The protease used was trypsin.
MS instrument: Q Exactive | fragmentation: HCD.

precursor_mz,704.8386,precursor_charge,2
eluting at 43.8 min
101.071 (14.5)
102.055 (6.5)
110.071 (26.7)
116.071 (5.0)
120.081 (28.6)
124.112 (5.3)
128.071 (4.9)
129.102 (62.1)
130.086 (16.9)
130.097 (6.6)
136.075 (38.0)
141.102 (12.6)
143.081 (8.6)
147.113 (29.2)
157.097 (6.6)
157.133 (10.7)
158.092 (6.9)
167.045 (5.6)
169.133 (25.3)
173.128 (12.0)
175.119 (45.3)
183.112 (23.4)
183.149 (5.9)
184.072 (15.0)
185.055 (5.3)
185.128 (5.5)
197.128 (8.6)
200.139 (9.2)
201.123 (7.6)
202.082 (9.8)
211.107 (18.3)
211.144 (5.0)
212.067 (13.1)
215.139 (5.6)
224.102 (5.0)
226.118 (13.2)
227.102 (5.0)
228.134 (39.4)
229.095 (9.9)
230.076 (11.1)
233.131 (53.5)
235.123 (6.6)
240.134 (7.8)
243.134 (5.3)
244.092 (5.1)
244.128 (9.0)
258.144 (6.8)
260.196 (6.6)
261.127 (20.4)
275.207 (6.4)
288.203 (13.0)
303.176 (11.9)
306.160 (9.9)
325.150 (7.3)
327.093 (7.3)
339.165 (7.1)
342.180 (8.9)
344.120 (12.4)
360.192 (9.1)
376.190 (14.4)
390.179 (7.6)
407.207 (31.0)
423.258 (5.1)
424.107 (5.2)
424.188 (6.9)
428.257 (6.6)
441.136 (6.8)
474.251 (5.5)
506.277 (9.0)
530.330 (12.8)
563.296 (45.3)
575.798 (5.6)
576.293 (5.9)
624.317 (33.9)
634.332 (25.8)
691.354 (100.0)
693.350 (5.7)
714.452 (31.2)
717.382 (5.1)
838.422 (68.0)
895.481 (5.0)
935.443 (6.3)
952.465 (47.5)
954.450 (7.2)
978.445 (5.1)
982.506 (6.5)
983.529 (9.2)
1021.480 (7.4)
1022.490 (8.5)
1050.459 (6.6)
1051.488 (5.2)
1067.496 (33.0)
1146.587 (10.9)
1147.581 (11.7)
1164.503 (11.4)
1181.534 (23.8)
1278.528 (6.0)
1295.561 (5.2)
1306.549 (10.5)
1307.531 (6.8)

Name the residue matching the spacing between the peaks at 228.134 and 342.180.
A gap of 114.046 fits asparagine (N), residue mass 114.043.

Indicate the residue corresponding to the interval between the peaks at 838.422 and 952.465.
The difference is 114.043, which corresponds to asparagine (N), residue mass 114.043.

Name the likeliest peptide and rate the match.
INNN[Deamidated]NFGAGVTMR
How sure: confident, 99%

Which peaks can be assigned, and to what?
y7 691.354
y8 838.422
GV-CO internal 129.102
y9 952.465
y1 175.119
y5 563.296
b2 228.134
y10 1067.496
y3 407.207
immonium F 120.081
y6 634.332
y11 1181.534
VT-H2O internal 183.112
b2-NH3 211.107
NNN[Deamidated] internal 344.120
VT-CO internal 173.128
y11-NH3 1164.503
NN[Deamidated] internal 230.076
NN internal 229.095
y2 306.160
NN[Deamidated]-CO internal 202.082
a2 200.139
y4 506.277
b3 342.180
GVT-H2O internal 240.134
y3-NH3 390.179
VT internal 201.123
b3-NH3 325.150
y1-NH3 158.092
GVT internal 258.144
y10-NH3 1050.459
GV internal 157.097
y9-NH3 935.443